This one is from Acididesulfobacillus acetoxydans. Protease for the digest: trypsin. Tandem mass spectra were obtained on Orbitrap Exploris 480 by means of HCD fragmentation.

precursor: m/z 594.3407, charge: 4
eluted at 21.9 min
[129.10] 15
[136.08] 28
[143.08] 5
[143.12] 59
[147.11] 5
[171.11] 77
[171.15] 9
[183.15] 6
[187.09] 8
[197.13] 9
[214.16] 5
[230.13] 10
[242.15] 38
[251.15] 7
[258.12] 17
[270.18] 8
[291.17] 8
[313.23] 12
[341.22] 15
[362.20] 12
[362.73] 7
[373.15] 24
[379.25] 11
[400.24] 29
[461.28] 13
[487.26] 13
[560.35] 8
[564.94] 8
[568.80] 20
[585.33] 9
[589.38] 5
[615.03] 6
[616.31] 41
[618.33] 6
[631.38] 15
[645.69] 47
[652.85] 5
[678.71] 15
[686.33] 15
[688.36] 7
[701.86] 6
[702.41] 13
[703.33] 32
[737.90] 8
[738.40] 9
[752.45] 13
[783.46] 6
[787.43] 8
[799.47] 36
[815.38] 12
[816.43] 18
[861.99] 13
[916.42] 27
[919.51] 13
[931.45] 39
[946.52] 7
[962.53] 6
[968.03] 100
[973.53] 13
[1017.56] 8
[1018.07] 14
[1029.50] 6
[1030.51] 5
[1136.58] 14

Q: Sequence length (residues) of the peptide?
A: Length: 24 residues.

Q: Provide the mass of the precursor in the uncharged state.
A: 2373.334 Da [(m/z − 1.00728) × 4].

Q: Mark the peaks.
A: 129.10 -> y1-18 | 136.08 -> immonium Y | 143.08 -> internal AA | 143.12 -> a2 | 147.11 -> y1 | 171.11 -> b2 | 197.13 -> internal VP | 214.16 -> a3 | 242.15 -> b3 | 270.18 -> internal AVV | 291.17 -> y3 | 313.23 -> a4 | 341.22 -> b4 | 362.20 -> y4 | 400.24 -> y9^2 | 461.28 -> y5 | 560.35 -> y6 | 631.38 -> y7 | 645.69 -> y19^3 | 678.71 -> y20^3 | 702.41 -> y8 | 799.47 -> y9 | 861.99 -> y17^2 | 919.51 -> y18^2 | 962.53 -> y10 | 968.03 -> y19^2 | 1017.56 -> y20^2 | 1018.07 -> y20^2 isotope

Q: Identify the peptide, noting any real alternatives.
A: VAAVVPDSAHRPIVYPAAVVAGSK [very strong, 99%]
Apparently also in the isolation window: KHIPIYLTEDMVGHK/3 at m/z 594.32, with 379.25 -> b3 | 589.38 -> b5 | 686.33 -> y6 | 752.45 -> b6 | 815.38 -> y7 | 916.42 -> y8